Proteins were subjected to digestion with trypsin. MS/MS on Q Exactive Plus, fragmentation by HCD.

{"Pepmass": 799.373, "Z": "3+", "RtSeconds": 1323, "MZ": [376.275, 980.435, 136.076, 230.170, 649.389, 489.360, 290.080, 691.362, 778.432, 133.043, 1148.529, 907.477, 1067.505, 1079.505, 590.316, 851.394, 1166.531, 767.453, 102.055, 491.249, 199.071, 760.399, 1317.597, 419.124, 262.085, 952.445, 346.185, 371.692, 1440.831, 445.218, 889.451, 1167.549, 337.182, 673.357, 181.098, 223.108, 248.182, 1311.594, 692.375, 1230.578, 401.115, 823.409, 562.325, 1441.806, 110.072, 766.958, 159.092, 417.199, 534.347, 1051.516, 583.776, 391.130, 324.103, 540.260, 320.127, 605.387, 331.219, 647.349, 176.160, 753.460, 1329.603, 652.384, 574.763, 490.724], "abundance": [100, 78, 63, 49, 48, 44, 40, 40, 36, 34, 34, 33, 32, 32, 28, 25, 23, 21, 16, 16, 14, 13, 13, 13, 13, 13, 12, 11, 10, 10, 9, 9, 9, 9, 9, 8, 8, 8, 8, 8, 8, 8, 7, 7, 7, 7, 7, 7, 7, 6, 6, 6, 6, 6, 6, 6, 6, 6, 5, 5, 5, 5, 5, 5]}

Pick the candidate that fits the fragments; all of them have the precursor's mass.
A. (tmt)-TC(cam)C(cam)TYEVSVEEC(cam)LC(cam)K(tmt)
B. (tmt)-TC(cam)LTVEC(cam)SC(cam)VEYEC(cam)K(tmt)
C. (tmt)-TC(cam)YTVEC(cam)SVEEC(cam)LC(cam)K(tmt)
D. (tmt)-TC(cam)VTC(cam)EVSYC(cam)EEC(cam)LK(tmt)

Option D, (tmt)-TC(cam)VTC(cam)EVSYC(cam)EEC(cam)LK(tmt). Matched b and y ions by option: 6 for A, 3 for B, 6 for C and 17 for D.

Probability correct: 0.99
Marked peaks: 102.055 Imm-E, 133.043 Imm-C(cam), 136.076 Imm-Y, 230.170 cleaved tag, 262.085 int. TC(cam), 290.080 int. C(cam)E, 324.103 int. YC(cam), 331.219 b1, 376.275 y1, 391.130 int. TC(cam)E, 401.115 int. C(cam)EE-H2O, 419.124 int. C(cam)EE, 489.360 y2, 491.249 b2, 562.325 a3, 590.316 b3, 649.389 y3, 673.357 b4-H2O, 691.362 b4, 778.432 y4, 851.394 b5, 907.477 y5, 952.445 a6, 980.435 b6, 1051.516 a7, 1067.505 y6, 1079.505 b7, 1148.529 b8-H2O, 1166.531 b8, 1230.578 y7, 1311.594 b9-H2O, 1317.597 y8, 1329.603 b9